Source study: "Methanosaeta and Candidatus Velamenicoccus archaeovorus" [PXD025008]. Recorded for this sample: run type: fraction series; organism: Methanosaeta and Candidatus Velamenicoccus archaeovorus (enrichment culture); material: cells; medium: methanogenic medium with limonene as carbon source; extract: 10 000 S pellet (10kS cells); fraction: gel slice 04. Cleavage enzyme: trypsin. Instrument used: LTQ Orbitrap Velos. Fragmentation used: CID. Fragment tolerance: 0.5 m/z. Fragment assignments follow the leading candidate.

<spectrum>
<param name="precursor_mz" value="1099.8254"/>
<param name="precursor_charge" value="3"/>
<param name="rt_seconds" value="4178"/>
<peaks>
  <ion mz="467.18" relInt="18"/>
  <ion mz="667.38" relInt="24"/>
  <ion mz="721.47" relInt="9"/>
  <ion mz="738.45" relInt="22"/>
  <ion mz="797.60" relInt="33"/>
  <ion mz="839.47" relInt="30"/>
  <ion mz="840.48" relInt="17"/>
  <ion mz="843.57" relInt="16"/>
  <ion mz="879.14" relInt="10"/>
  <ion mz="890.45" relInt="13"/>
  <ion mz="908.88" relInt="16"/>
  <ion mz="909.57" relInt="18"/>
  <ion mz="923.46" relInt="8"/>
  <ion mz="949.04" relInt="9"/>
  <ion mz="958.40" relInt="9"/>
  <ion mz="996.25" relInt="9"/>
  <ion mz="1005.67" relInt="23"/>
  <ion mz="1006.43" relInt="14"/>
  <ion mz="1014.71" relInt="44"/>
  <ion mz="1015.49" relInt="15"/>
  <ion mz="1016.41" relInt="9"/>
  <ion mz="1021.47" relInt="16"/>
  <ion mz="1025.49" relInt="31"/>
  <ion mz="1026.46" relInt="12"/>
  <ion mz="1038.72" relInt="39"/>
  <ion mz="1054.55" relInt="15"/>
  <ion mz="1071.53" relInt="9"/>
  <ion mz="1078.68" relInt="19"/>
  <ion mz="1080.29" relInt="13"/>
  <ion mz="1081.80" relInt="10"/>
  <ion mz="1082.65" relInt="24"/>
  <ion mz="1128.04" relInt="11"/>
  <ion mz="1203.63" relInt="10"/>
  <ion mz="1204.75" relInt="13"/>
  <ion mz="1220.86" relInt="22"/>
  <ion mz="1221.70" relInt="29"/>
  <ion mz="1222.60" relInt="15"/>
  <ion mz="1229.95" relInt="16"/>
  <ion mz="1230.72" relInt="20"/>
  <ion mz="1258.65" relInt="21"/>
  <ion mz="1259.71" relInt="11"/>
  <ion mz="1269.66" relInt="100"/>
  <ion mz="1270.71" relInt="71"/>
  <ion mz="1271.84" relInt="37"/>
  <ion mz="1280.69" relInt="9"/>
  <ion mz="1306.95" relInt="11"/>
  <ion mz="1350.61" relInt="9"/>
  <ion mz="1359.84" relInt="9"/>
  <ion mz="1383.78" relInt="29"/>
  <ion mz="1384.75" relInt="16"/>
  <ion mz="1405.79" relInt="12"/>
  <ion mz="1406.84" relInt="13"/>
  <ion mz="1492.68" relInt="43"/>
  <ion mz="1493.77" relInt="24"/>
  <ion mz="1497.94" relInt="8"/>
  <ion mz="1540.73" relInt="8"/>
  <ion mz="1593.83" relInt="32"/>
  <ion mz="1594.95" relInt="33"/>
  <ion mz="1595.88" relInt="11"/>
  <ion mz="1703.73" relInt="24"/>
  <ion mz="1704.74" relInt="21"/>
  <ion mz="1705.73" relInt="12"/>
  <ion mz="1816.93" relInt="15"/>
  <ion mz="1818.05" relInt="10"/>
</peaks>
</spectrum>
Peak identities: 467.18 (y3), 667.38 (y5), 738.45 (y6), 839.47 (y7), 840.48 (y7 13C), 843.57 (b15-H2O 2+), 890.45 (b8), 1014.71 (b18 2+), 1021.47 (b9), 1025.49 (y8), 1026.46 (y8 13C), 1038.72 (y17 2+), 1054.55 (b19-H2O 2+), 1128.04 (b20-H2O 2+), 1203.63 (b11-H2O), 1204.75 (y20 2+), 1229.95 (b21 2+), 1269.66 (y10), 1270.71 (y10 13C), 1280.69 (b22 2+), 1350.61 (b24-H2O 2+), 1359.84 (b24 2+), 1497.94 (b26 2+), 1540.73 (b14), 1703.73 (b15), 1704.74 (b15 13C)
Rank 1: YAHSESSQMTVGM[+15.9949]DYPLN[+0.9840]PFWTASIYER
Certainty: 70%
Next best: YAHSESSQMTVGM[+15.9949]DYPLNPFWTASIYER with an M+1 precursor (10%); other (20%)
Observed mass: 3296.454 Da